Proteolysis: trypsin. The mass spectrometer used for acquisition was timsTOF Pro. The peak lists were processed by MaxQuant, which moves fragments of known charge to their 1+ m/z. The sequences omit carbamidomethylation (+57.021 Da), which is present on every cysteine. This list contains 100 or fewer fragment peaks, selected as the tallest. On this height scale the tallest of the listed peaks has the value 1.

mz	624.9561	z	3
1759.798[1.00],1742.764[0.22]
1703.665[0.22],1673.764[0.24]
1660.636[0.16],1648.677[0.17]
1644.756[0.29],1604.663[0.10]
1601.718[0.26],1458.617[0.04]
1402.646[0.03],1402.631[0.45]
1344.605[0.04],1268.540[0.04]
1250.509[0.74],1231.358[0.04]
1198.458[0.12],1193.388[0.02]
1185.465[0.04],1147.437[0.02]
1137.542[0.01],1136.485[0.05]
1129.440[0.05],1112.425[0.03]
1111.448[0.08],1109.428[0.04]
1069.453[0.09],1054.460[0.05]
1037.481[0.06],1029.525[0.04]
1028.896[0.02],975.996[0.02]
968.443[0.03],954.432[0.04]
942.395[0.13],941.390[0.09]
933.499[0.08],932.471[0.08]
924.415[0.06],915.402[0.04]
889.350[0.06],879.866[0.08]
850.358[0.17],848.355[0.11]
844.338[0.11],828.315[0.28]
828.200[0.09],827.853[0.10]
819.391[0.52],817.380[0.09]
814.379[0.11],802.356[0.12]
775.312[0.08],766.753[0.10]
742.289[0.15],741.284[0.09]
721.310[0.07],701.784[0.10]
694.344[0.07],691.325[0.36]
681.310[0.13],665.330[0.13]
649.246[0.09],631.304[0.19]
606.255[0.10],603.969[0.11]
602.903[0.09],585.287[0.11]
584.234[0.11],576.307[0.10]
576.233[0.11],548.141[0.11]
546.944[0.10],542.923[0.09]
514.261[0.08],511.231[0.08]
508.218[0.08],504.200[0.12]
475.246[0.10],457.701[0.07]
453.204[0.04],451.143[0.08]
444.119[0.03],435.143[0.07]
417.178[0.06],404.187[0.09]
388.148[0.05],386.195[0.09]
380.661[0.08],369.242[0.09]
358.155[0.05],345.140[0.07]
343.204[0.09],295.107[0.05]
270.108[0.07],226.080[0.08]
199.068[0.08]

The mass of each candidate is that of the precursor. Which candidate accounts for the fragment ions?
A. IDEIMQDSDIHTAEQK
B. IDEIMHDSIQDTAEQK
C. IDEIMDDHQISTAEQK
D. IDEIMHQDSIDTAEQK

B; IDEIMHDSIQDTAEQK. A count of matched b and y ions gives 6 for A, 10 for B, 6 for C and 8 for D.

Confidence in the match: very high, 99%
Fragment annotation: 475.25: y4, 576.31: y5, 691.33: y6, 819.39: y7, 932.47: y8, 1402.63: y12, 1644.76: y14, 1759.80: y15, 358.16: b3, 941.39: b8, 802.36: y7-NH3, 814.38: y14-NH3(2+), 1742.76: y15-NH3, 345.14: internal-QDT, 511.23: internal-EIMH